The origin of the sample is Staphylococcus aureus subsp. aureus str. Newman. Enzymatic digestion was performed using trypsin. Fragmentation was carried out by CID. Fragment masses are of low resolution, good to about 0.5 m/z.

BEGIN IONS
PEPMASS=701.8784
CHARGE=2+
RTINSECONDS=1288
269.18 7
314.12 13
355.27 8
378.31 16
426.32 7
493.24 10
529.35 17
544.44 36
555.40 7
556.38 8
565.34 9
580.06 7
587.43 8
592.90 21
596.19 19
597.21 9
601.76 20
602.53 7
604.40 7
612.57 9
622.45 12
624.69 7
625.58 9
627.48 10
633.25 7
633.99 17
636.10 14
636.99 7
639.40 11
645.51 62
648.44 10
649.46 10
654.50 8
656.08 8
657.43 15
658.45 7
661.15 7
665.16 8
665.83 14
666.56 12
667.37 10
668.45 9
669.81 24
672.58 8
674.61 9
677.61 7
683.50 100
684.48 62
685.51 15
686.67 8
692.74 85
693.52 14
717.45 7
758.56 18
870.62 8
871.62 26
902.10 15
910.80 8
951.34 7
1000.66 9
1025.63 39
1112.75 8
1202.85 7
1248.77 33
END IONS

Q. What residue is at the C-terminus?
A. Lysine, i.e. K.

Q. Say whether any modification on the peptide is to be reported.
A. Yes, this peptide has a heavy SILAC label on K7, a heavy SILAC label on K11 and a heavy SILAC label on K12.

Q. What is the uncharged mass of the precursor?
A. 1401.742 Da, from (m/z − 1.00728) × 2.

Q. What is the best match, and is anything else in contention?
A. ISDSEIK[+8.0142]EDSK[+8.0142]K[+8.0142], 0.99

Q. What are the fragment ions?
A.
m/z 378.31: y3 +SK[+8.0142]K[+8.0142]
m/z 622.45: y5 +ED
m/z 758.56: y6 +K[+8.0142]
m/z 871.62: y7 +I
m/z 1000.66: y8 +E
m/z 544.44: y9++ +S
m/z 1202.85: y10 +D
m/z 1025.63: b9
m/z 1112.75: b10 +S
m/z 1248.77: b11 +K[+8.0142]
m/z 604.40: y5-H2O
m/z 627.48: b6-H2O
m/z 645.51: b6 or y11++
m/z 692.74: precursor-H2O++

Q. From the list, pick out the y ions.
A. y3, y5, y6, y7, y8, y9 and y10.

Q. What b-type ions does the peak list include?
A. b9, b10 and b11.